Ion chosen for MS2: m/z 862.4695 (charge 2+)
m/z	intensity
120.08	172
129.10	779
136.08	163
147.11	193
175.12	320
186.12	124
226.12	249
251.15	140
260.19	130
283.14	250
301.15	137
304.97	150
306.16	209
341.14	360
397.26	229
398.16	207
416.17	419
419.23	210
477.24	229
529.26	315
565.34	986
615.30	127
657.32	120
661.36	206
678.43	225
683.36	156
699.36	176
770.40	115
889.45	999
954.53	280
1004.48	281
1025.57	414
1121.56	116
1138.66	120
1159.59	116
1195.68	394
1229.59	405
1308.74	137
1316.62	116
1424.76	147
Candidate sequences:
1. N[+0.9840]GKDLGLAFEIPAHIK, 0.90
Molecular formula: C79H126N20O23 | Calculated monoisotopic mass: 1722.9305 Da | Backbone bonds with an ion: 11 of 15 | Protein match: ATP-dependent RNA helicase DDX1 (Ddx1, Q91VR5) | Residues: 208-223 | Protein's organism: Mus musculus | Observed mass: 1722.924 Da | Order taken from the database: N1-K3, F9-E10, P12-A13
Annotation: y1 = 147.11, y2 = 260.19, y3 = 397.26, y5 = 565.34, y6 = 678.43, y8 = 954.53, y9 = 1025.57, y10 = 1138.66, y11 = 1195.68, b3 = 301.15, b4 = 416.17, b5 = 529.26, b7 = 699.36, b8 = 770.40, b11 = 1159.59, y1-H2O = 129.10, b3-H2O = 283.14, b4-H2O = 398.16, internal-GK = 186.12, internal-HI = 251.15, internal-PAH = 306.16, internal-IPAH = 419.23, Imm-F = 120.08

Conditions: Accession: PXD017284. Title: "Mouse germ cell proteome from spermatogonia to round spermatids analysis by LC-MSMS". Species of origin: Mus musculus. Experimental condition: material: male germ cells; fraction: fraction 3. Peptides were generated by digestion with trypsin. Mass spectrometer Q Exactive HF, fragmentation HCD.